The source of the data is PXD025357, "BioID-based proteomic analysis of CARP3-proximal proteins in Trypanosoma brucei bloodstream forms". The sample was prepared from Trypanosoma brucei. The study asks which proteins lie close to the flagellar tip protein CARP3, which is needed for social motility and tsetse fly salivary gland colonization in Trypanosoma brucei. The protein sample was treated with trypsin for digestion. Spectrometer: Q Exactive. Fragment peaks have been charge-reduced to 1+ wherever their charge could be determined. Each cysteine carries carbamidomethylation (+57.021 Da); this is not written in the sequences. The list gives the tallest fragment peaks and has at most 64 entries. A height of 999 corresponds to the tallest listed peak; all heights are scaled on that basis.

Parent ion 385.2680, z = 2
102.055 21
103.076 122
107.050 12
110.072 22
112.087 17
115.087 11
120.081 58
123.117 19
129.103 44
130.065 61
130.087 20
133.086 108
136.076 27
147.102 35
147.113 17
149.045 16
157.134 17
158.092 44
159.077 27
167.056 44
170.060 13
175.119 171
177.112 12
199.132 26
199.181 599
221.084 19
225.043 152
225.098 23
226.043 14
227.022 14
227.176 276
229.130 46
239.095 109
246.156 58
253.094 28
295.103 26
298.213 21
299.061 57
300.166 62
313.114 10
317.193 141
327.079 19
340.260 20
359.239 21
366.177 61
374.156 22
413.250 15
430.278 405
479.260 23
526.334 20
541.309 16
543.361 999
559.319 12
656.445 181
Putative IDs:
1) LLLLAAR (90%)
2) LLLIAAR (10%)
Mass error: -0.9 ppm | Share of listed intensity explained: 69% | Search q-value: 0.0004 | Residues the ladder does not order: none
Peaks accounted for under the best match:
112.087,immonium R-NH3
158.092,y1-NH3
175.119,y1
199.181,a2
227.176,b2
229.130,y2-NH3
246.156,y2
298.213,internal-LLA
300.166,y3-NH3
317.193,y3
340.260,b3
413.250,y4-NH3
430.278,y4
526.334,y5-NH3
543.361,y5
656.445,y6